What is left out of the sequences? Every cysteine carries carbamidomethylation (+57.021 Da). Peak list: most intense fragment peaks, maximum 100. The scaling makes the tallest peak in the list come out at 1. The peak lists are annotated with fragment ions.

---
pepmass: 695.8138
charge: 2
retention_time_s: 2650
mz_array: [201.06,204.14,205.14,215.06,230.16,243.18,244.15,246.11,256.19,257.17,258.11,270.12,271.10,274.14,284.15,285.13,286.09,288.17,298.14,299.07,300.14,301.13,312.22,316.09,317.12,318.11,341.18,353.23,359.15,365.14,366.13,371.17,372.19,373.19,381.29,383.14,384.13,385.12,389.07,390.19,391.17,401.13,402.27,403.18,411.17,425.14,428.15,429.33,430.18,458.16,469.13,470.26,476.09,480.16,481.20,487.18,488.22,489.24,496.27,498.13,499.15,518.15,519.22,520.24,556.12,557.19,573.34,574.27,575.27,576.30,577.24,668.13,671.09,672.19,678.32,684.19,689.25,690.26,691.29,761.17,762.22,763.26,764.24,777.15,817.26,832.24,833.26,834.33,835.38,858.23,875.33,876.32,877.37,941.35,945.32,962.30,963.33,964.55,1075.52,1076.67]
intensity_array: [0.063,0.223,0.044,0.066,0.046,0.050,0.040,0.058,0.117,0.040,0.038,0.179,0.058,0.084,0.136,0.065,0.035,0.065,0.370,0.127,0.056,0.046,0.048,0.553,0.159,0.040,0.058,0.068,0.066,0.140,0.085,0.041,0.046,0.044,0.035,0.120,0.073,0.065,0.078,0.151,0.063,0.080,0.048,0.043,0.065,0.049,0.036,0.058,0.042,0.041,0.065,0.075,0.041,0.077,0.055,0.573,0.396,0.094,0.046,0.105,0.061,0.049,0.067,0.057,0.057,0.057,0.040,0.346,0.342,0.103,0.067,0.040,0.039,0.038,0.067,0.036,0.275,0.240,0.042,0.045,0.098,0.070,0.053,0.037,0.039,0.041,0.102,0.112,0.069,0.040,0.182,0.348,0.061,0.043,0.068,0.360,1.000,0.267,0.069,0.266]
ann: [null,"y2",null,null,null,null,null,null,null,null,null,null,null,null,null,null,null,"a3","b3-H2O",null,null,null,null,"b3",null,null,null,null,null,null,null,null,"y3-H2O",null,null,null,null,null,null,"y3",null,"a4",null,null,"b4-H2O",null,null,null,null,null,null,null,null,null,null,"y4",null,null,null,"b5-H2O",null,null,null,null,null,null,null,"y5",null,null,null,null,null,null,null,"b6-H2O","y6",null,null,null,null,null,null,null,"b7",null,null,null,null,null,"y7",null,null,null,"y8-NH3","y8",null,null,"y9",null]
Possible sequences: {"EGEISWDSPWGK": 0.90}
Mods: none
Elemental formula: C63H87N15O21
Calculated monoisotopic mass: 1389.6201 Da
Precursor mass error: -5.1 ppm
Bonds covered: 8 of 11
Measured neutral mass: 1389.613 Da

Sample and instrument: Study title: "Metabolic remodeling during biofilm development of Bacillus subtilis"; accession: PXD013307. The sample was obtained from Bacillus subtilis subsp. subtilis NCIB 3610 = ATCC 6051 = DSM 10. Time-resolved study of metabolic remodeling during pellicle biofilm development in Bacillus subtilis, combining metabolomics, transcriptomics and proteomics. Biofilm cells were sampled at time points from 8 to 32 hours of growth; these runs are proteomic analyses of late biofilm time points. Recorded for this sample: strain: NCIB 3610; material: pellicle biofilm cells; time: 32 h. Proteins were subjected to digestion with trypsin. Fragmentation was carried out by HCD. Fragments were measured at unit resolution, so match them within 0.5 m/z.